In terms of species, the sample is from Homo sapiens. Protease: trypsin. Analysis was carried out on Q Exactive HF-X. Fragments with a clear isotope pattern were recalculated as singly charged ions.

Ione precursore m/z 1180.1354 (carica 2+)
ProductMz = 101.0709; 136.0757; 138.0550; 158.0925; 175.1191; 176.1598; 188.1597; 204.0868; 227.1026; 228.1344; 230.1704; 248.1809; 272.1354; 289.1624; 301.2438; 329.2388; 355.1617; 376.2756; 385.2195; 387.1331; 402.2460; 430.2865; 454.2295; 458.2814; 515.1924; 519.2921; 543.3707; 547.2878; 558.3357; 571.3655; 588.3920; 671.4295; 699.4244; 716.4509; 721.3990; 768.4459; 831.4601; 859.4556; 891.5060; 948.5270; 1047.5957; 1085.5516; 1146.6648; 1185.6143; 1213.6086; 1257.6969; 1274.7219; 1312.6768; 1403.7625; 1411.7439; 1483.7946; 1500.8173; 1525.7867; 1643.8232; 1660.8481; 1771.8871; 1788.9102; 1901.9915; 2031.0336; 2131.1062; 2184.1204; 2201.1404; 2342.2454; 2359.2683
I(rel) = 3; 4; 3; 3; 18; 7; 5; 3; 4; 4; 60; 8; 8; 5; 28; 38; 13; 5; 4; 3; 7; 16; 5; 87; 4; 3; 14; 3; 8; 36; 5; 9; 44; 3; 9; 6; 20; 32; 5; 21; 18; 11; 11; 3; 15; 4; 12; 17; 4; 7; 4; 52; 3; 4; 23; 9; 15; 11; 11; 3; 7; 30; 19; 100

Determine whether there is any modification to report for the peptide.
Yes. Mods: a TMT 6/10/11-plex tag on the N-terminus and carbamidomethylation on C5.

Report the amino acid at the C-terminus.
Residue: arginine (R).

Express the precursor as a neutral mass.
It is 2358.256 Da, since (m/z − 1.00728) × 2 gives that value.

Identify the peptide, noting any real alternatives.
(tmt)-VEIQC(cam)PEQVVGGIYGVLNR (very strong)

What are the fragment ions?
- y1+, 175.12
- y2+, 289.16
- y3+, 402.25
- y5+, 558.34
- y6+, 721.40
- y8+, 891.51
- y9+, 948.53
- y10+, 1047.60
- y11+, 1146.66
- y12+, 1274.72
- y13+, 1403.76
- y14+, 1500.82
- y15+, 1660.85
- y16+, 1788.91
- y17+, 1901.99
- y18+, 2031.03
- b1+, 329.24
- b2+, 458.28
- b3+, 571.37
- b4+, 699.42
- b5+, 859.46
- b7+, 1085.55
- b8+, 1213.61
- b9+, 1312.68
- b10+, 1411.74
- b12+, 1525.79
- y1-NH3+, 158.09
- y2-NH3+, 272.14
- y3-NH3+, 385.22
- y12-NH3+, 1257.70
- y14-NH3+, 1483.79
- y15-NH3+, 1643.82
- y16-NH3+, 1771.89
- a1+, 301.24
- a2+, 430.29
- a3+, 543.37
- a4+, 671.43
- a5+, 831.46
- a8+, 1185.61
- p+, 2359.27
- int(PE), 227.10
- int(QV), 228.13
- int(PEQ), 355.16
- int(C(cam)PE), 387.13
- int(PEQV), 454.23
- int(QC(cam)PE), 515.19
- immonium Q, 101.07
- immonium Y, 136.08
- intact tag, 230.17

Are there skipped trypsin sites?
No.